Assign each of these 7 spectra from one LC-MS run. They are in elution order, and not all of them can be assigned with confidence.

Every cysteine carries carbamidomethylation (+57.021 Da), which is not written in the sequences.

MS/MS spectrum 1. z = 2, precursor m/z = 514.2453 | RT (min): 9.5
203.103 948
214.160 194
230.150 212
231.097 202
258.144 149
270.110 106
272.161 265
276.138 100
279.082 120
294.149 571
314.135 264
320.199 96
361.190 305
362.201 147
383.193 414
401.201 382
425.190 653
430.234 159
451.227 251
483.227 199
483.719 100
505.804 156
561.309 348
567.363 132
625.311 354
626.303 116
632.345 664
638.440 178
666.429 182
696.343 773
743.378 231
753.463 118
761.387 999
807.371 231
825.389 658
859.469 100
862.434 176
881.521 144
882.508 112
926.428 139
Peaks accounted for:
294.15 y2
425.19 y3
625.31 y4
696.34 y5
825.39 y6
926.43 y7
203.10 b2
230.15 y2-CH4SO
276.14 y2-H2O
361.19 y3-CH4SO
561.31 y4-CH4SO
632.35 y5-CH4SO
761.39 y6-CH4SO
807.37 y6-H2O
862.43 y7-CH4SO
314.14 b3-H2O
383.19 int. EAK(+72.02)-H2O
401.20 int. EAK(+72.02)
Plausible peptides:
  TTEAK(+72.02)MM(+15.99)K	very likely, 85%

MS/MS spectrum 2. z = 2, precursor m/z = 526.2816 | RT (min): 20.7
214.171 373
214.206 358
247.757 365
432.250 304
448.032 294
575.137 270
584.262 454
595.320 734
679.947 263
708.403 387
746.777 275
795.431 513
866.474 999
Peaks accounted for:
595.32 y4
708.40 y5
795.43 y6
866.47 y7
Plausible peptides:
  GQASLYGK(+72.02)R	likely, 75%

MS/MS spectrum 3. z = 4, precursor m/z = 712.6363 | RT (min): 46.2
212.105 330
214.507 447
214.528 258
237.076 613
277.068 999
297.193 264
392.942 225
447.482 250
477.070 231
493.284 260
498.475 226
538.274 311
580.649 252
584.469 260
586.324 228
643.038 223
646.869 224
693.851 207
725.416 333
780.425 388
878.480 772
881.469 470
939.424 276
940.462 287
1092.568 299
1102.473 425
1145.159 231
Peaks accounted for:
493.28 y4
780.43 y6
881.47 y7
1092.57 y9
725.42 b7
878.48 b16 2+
538.27 y9-NH3 2+
Plausible peptides:
  LGIKPESVQPHRPTTNPNTSK(+72.02)FAQK	toss-up, 40%

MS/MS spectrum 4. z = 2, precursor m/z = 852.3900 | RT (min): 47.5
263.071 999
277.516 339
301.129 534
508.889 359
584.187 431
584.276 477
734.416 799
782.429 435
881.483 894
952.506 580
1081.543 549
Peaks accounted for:
734.42 y6
881.48 y7
952.51 y8
1081.54 y9
263.07 b2
Plausible peptides:
  M(+15.99)DSCIEAFGTTK(+72.02)QK	long shot, 35%

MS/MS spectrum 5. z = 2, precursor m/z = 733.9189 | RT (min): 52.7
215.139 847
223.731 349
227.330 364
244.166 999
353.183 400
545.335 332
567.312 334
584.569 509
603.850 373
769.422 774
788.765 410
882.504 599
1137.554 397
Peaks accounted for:
244.17 y2
545.34 y4
769.42 y6
882.50 y7
603.85 y10-H2O 2+
353.18 b3-H2O
567.31 b5-H2O
215.14 a2
Plausible peptides:
  EIQTLLSHK(+72.02)TPK	long shot, 35%

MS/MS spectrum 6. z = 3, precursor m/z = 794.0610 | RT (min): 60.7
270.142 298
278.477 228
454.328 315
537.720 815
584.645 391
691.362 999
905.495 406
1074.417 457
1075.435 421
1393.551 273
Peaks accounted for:
691.36 y7
905.50 y9
1074.42 b10
537.72 b10 2+
270.14 b2-H2O
Plausible peptides:
  K(+72.02)SSSHDSGTDITSVTLGDTTAVK selected as M+1	toss-up, 40%

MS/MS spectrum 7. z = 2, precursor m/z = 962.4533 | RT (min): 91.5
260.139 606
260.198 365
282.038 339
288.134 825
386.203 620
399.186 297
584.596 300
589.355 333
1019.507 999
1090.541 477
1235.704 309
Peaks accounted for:
260.20 y2
589.36 y5
1019.51 y9
1090.54 y10
288.13 b2
260.14 a2
386.20 int. GQK(+72.02)
Plausible peptides:
  TWGQK(+72.02)CAPMSDLTDLK selected as M+1	toss-up, 40%

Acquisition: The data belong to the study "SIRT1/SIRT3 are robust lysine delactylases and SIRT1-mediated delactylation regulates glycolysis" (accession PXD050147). Sample organism: Homo sapiens. Sample details: strain: HepG2; material: cells; health: hepatoblastoma; genotype: SIRT1 knockout; extract: lysine lactylation peptide enrichment (pan anti-Kla). The proteins were cleaved with trypsin. Fragmentation by HCD; spectra measured on Q Exactive HF.